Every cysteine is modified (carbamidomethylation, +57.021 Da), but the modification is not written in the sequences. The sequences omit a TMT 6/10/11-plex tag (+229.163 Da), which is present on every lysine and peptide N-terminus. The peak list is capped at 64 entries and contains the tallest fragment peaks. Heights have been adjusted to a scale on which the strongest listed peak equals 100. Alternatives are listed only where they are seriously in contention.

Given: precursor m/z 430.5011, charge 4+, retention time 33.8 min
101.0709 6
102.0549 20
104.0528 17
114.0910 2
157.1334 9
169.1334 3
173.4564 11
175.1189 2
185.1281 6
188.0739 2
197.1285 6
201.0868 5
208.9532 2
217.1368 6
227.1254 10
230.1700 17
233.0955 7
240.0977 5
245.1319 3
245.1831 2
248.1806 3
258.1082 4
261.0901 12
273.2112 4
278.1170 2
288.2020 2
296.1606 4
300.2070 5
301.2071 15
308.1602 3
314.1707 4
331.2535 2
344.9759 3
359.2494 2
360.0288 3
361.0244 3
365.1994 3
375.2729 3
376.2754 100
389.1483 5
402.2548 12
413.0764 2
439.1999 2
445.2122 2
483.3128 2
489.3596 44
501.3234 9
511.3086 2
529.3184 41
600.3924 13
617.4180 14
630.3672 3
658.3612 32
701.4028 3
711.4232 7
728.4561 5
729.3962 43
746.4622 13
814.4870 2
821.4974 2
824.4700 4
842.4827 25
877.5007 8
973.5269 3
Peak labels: imm(Q) = 101.0709 | imm(E) = 102.0549 | imm(M) = 104.0528 | AI-CO internal = 157.1334 | AI internal = 185.1281 | EA internal = 201.0868 | IM-CO internal = 217.1368 | cleaved tag = 230.1700 | ME-CO internal = 233.0955 | EQ-H2O internal = 240.0977 | IM internal = 245.1319 | y2++ = 245.1831 | EQ internal = 258.1082 | ME internal = 261.0901 | a1 = 273.2112 | EAI-H2O internal = 296.1606 | b1 = 301.2071 | EAI internal = 314.1707 | y1-NH3 = 359.2494 | y1 = 376.2754 | MEQ internal = 389.1483 | a2 = 402.2548 | EAIM internal = 445.2122 | y2 = 489.3596 | a3 = 501.3234 | b3-H2O = 511.3086 | b3 = 529.3184 | y3-NH3 = 600.3924 | y3 = 617.4180 | a4 = 630.3672 | b4 = 658.3612 | a5 = 701.4028 | y4-H2O = 728.4561 | b5 = 729.3962 | y4 = 746.4622 | a6 = 814.4870 | b6-H2O = 824.4700 | b6 = 842.4827 | y5 = 877.5007 | b7 = 973.5269
Candidate: AEVEAIMEQLK (0.99)
Calculated mass: 1717.9690 Da
Share of listed intensity explained: 86%
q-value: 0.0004
From protein: Outer dense fiber protein 2 (ODF2, Q5BJF6)
Protein positions: 379-389

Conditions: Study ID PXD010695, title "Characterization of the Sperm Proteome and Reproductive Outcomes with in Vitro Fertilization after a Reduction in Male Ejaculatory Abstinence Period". The sample analysed here came from Homo sapiens. Sperm proteins digested with trypsin; label-free LC-MS/MS proteomics and analysis of lysine modifications (trimethyl, butyryl, propionyl, malonyl). Proteolysis: trypsin. MS instrument: Orbitrap Fusion | fragmentation: HCD.